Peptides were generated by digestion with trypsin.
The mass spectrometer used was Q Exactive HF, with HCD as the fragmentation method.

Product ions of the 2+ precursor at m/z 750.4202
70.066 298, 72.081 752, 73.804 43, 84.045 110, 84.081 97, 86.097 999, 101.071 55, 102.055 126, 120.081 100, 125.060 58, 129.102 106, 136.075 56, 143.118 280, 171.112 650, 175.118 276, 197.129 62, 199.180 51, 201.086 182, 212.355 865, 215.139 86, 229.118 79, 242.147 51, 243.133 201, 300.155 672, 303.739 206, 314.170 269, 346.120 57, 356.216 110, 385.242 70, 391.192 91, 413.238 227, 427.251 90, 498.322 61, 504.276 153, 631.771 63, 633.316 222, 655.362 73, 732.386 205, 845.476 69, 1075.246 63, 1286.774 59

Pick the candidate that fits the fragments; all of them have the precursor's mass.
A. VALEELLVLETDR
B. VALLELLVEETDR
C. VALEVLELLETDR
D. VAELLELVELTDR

Answer D: VAELLELVELTDR. Matching b and y ions: 8 for A, 3 for B, 5 for C and 10 for D.

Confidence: 0.99
Peak annotations:
72.081,imm. V
84.045,imm. E-H2O
86.097,imm. L/I
102.055,imm. E
143.118,a2
171.112,b2
175.118,y1
197.129,internal LT-H2O
201.086,internal AE
215.139,internal LT
229.118,internal VE
243.133,internal EL
300.155,b3
314.170,internal AEL
356.216,internal ELL
385.242,a4
391.192,y3
413.238,b4
427.251,internal AELL
504.276,y4
633.316,y5
655.362,b6
732.386,y6
845.476,y7